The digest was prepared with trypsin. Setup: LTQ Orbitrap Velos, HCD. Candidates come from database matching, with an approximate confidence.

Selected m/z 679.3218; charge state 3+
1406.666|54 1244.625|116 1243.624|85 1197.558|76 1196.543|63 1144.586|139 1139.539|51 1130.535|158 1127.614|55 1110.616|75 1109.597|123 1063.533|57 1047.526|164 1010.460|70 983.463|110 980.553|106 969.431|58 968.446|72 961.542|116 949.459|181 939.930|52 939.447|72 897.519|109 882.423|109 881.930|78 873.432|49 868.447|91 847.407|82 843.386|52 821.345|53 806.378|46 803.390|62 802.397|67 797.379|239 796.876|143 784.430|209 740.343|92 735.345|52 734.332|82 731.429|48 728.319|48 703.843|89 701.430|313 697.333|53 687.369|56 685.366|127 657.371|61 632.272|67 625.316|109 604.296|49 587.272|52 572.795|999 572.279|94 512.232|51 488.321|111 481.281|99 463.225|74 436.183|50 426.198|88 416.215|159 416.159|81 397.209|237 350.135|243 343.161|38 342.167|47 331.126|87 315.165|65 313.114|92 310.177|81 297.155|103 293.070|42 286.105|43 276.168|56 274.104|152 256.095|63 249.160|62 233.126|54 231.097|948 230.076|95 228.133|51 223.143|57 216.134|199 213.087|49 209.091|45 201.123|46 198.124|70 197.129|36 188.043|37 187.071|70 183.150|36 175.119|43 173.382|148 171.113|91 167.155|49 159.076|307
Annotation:
  159.076 b2
  228.133 internal-GLG
  230.076 internal-GDG
  256.095 b3-H2O
  274.104 b3
  310.177 y2
  313.114 b4-H2O
  331.126 b4
  343.161 internal-GDGL
  350.135 internal-GEY
  397.209 y3
  426.198 b5-H2O
  512.232 y4
  625.316 y5
  703.843 y11 2+
  740.343 y6
  796.876 y13 2+
  797.379 y13 2+ 13C
  868.447 y7
  873.432 y15-NH3 2+
  881.930 y15 2+
  939.447 y16 2+
  983.463 y8
  1130.535 y9
  1243.624 y10
  1244.625 y10 13C
  1406.666 y11
Likeliest peptide: TGDGLGEYLFDKDLDSKY
Match confidence: 0.99
Precursor mass error: +0.7 ppm; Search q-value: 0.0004; Observed mass: 2034.944 Da; Stretches of unproven order: T1-G2, G6-E7, K17-Y18